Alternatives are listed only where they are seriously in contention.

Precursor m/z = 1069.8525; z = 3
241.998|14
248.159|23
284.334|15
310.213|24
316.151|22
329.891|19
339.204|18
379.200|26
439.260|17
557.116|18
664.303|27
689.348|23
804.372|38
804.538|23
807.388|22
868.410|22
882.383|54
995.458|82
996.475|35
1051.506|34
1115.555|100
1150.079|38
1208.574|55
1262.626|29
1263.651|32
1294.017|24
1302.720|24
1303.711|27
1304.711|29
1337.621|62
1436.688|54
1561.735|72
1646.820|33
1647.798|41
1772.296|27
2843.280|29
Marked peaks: 248.159 = y2 +TK | 379.200 = y3 +M | 664.303 = y6 +NGN | 882.383 = y7 +W(diox) | 995.458 = y8 +L | 1208.574 = y10 +NV | 1337.621 = y11 +E | 1436.688 = y12 +V | 1646.820 = y14 +PL | 1561.735 = b15 | 310.213 = int. PLV | 316.151 = int. SLD | 339.204 = int. PLAG
Matches:
1) FKPLAGTDEASLDSEPLVENVLW(diox)NGNMTK [40%]
2) another sequence or form [60%]
Precursor neutral mass: 3206.536 Da

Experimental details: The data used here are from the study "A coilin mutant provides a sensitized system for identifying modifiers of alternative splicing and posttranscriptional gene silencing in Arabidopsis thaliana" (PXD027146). The origin of the sample is Arabidopsis thaliana. Sample conditions: strain: Col-0; material: seedlings; time: 2 weeks old. The proteins underwent trypsin digestion. The mass spectrometer used was Q Exactive, with HCD as the fragmentation method.